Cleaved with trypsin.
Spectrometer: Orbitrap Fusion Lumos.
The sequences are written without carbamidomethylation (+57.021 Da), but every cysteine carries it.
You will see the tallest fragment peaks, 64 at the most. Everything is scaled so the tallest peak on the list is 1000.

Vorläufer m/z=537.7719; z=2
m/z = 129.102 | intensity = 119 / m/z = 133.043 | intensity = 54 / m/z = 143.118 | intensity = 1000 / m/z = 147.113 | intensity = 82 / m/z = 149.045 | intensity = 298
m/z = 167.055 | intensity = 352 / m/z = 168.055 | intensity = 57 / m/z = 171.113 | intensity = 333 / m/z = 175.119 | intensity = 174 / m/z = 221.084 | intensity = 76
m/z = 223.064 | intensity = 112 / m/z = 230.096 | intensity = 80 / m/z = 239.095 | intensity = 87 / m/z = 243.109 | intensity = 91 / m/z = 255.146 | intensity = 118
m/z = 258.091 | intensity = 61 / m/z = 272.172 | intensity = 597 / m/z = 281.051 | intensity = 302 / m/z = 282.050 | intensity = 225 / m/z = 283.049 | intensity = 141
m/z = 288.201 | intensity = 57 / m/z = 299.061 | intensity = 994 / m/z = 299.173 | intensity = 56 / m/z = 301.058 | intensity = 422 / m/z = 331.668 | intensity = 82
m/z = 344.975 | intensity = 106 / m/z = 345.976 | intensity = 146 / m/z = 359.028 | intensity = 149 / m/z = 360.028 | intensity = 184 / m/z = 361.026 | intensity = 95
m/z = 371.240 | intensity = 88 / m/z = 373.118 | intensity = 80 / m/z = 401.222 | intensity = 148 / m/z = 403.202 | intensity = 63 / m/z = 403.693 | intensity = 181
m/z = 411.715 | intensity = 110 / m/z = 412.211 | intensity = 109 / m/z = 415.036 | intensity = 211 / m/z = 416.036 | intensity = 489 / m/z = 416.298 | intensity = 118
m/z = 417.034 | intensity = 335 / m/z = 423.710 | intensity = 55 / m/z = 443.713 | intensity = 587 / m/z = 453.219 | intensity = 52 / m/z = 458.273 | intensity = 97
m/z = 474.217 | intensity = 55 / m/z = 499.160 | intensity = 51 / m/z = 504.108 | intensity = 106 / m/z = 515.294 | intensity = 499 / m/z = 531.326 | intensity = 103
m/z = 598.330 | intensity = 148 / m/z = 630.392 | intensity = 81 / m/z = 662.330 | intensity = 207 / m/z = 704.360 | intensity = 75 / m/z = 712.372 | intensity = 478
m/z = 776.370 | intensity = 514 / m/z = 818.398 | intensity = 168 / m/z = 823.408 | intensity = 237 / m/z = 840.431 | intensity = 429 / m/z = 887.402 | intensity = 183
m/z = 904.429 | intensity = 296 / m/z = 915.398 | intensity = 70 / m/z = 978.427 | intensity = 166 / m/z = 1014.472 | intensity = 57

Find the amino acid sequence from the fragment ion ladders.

The precursor is at m/z 537.7719, its charge is 2+, and its neutral mass is 1073.529 Da.

The y series is read from the C-terminus and starts from water plus a proton (19.018):
y1 175.119: +156.101 = R
y2 272.172: +97.053 = P
y3 371.240: +99.068 = V
y4 458.273: +87.033 = S
y5 515.294: +57.021 = G
y6 662.330: +147.036 = M(+15.99)
y7 776.370: +114.040 = N
y8 904.429: +128.059 = Q
From the last y ion up to MH+: 170.11 = a gap that could be A + V, or G + L/I

The b ions, taken from the N-terminus, build up from a proton (1.007):
b2 171.113: +170.106 = a gap that could be A + V, or G + L/I
b3 299.173: +128.060 = Q

These steps get as far as {170.106}QNM[+15.9949]GSVPR, leaving the gaps open.

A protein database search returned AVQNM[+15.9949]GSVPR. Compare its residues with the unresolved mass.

The gap of 170.106 is AV, calculated 170.106.
The peptide's calculated mass is 1073.529 Da.

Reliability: near certain, 99%
Matched peaks:
a2 143.12
b2 171.11
y1 175.12
y2-NH3 255.15
y2 272.17
b3 299.17
y6^2 331.67
y3 371.24
y8-H2O^2 443.71
y4 458.27
y5 515.29
y6-CH4SO 598.33
y6 662.33
y7-CH4SO 712.37
y7 776.37
y8-CH4SO 840.43
y8-NH3 887.40
y8 904.43